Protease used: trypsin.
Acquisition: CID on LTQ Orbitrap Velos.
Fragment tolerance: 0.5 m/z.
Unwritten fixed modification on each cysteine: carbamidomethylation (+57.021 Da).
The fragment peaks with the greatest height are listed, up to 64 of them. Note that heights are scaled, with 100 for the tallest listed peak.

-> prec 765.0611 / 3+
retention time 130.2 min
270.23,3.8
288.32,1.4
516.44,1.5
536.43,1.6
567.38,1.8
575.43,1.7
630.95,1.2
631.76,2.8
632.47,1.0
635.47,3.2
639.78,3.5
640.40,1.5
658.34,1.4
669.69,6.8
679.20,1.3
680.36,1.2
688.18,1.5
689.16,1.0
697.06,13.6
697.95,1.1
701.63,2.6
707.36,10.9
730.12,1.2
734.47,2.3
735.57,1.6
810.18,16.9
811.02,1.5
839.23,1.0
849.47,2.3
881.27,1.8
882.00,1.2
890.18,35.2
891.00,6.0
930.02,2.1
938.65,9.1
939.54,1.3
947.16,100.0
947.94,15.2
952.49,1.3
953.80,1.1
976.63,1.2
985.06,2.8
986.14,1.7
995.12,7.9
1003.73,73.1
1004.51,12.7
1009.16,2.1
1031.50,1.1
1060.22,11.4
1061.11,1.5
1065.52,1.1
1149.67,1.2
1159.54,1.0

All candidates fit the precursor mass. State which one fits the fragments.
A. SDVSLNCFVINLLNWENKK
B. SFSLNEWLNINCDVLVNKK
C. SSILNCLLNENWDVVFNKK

Answer: C
b and y ion matches: 1 for A, 2 for B and 14 for C.

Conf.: 0.99
Fragment annotation: 270.23 b3-H2O, 635.47 y5, 639.78 y10²⁺, 669.69 y16³⁺, 697.06 y11²⁺, 707.36 y17³⁺, 734.47 y6, 810.18 y13²⁺, 849.47 y7, 890.18 y14²⁺, 947.16 y15²⁺, 1003.73 y16²⁺, 1060.22 y17²⁺